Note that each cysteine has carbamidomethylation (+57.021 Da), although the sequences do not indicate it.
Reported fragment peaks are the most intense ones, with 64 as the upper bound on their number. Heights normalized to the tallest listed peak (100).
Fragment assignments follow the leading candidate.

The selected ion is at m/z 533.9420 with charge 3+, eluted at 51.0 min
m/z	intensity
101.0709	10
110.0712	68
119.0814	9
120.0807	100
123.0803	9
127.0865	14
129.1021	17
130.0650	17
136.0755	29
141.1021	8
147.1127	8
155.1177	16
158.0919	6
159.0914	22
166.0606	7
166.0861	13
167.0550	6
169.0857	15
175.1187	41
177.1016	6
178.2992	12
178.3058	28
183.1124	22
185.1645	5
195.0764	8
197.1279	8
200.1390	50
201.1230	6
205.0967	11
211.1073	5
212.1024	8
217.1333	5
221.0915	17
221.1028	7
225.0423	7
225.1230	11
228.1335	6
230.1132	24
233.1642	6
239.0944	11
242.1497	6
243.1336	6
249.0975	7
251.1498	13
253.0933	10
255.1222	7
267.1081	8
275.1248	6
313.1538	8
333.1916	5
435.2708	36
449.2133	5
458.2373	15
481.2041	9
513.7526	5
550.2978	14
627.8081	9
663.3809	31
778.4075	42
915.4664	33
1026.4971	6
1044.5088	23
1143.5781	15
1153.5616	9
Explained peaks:
175.1187  y_1
435.2708  y_3
550.2978  y_4
663.3809  y_5
778.4075  y_6
915.4664  y_7
458.2373  y_7(2+)
1044.5088  y_8
1143.5781  y_9
228.1335  b_2
158.0919  y_1-NH3
1026.4971  y_8-H2O
513.7526  y_8-H2O(2+)
627.8081  y_10-NH3(2+)
211.1073  b_2-NH3
200.1390  a_2
212.1024  internal-TQ-H2O
230.1132  internal-TQ
249.0975  internal-EH-H2O
253.0933  internal-HD
267.1081  internal-EH
481.2041  internal-VEHD
101.0709  Imm-Q
110.0712  Imm-H
120.0807  Imm-F
Suggested sequence: NLTQVEHDLDFLR
Probability correct: 99%
Chemical formula: C70H110N20O23
Mass error: -0.7 ppm
Matched intensity: 58%
Cleavages seen: 9 of 12
Protein match: Prefoldin subunit 3 (O3P69_010598, A0AAW0TET3)
Location: 147-159
Stretches of unproven order: N1-L2, T3-Q4, F11-L12

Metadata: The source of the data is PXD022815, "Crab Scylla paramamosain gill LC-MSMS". Sample origin: Scylla paramamosain. Enzyme: trypsin. Fragmentation by HCD; spectra measured on Orbitrap Fusion Lumos.